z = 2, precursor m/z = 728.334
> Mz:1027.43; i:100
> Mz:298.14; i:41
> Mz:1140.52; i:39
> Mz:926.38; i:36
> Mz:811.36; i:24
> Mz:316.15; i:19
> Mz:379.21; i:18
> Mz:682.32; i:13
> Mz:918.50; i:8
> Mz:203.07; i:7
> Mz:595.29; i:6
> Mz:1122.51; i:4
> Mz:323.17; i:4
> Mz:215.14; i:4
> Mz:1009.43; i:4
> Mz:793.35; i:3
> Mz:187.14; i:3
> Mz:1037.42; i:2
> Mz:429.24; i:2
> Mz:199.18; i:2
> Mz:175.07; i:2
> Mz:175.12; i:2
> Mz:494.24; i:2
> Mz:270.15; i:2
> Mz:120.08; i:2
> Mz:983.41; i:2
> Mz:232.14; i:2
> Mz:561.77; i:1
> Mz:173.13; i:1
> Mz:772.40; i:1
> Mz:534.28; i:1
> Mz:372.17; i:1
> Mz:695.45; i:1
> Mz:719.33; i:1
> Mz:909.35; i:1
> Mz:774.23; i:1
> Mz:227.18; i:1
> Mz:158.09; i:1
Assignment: DSLLTDESTDFGR
Estimated confidence: confident
Modifications: none | Elemental formula: C60H94N16O26 | Organism: Trichoplusia ni | Order taken from the database: D1-S2
Annotated peaks:
immonium F	120.08
y1-NH3	158.09
a2	175.07
y1	175.12
internal-LT-CO	187.14
internal-LL-CO	199.18
b2	203.07
internal-LT	215.14
internal-LL	227.18
y2	232.14
b3-H2O	298.14
b3	316.15
y3	379.21
b4	429.24
y4	494.24
y5	595.29
y6	682.32
parent-H2O²⁺	719.33
y7-H2O	793.35
y7	811.36
y8	926.38
y9-H2O	1009.43
y9	1027.43
y10-H2O	1122.51
y10	1140.52

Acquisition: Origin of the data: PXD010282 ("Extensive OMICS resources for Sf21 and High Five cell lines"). Species in the dataset: Spodoptera frugiperda and Trichoplusia ni. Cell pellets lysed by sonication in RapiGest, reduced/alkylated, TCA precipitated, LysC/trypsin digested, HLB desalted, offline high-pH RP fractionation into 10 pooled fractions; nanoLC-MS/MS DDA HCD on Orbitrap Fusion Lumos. Conditions of this sample: strain: High Five; material: cells; extract: tryptic peptides, high pH reversed-phase prefractionated; method: MaxQuant Andromeda peak list, HCD FTMS. The enzyme used for digestion was trypsin. The peak lists were processed by MaxQuant, which moves fragments of known charge to their 1+ m/z.